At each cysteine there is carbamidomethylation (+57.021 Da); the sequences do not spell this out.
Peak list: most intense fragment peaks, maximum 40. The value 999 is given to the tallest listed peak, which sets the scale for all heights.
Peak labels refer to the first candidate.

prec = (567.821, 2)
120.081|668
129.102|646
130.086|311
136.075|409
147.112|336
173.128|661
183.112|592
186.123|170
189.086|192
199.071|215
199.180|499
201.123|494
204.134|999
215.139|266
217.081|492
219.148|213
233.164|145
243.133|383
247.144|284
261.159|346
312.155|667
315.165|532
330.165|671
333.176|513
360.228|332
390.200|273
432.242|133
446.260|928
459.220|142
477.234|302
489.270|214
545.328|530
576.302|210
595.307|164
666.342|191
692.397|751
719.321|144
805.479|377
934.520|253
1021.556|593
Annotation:
147.112 y1 +K
204.134 y2 +G
333.176 y3 +E
446.260 y4 +L
545.328 y5 +V
692.397 y6 +F
805.479 y7 +L
934.520 y8 +E
1021.556 y9 +S
201.123 b2 +IS
330.165 b3 +E
129.102 y1-H2O
130.086 y1-NH3
186.123 y2-H2O
315.165 y3-H2O
183.112 b2-H2O
312.155 b3-H2O
173.128 a2
189.086 SE-CO internal
199.071 SE-H2O internal
215.139 EL-CO internal
217.081 SE internal
219.148 FV-CO internal
233.164 LF-CO internal
243.133 EL internal
247.144 FV internal
261.159 LF internal
360.228 LFV internal
390.200 ELF internal
477.234 SELF internal
489.270 ELFV internal
120.081 imm(F)
Candidates:
- ISELFVLEGK - 99%
Modifications: none | Elemental formula: C53H87N11O16 | Theoretical neutral mass: 1133.6332 Da | Explained intensity: 88% | Bonds covered: 9 of 9 | Protein: DNA polymerase epsilon catalytic subunit A (Pole, Q9WVF7) | Residues: 1183-1192 | Organism: Mus musculus | Residues the ladder does not order: none

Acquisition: The biological source of the sample is Mus musculus. Proteomic profiling of mouse male germ cells isolated at nine sub-stages of spermatogenesis, from spermatogonia through meiosis to round spermatids. Each sample's peptides were split into five high-pH fractions and each fraction was analysed three times. Experimental condition: material: male germ cells; fraction: fraction 3. For digestion, trypsin was used. Tandem mass spectra were obtained on Q Exactive HF by means of HCD fragmentation.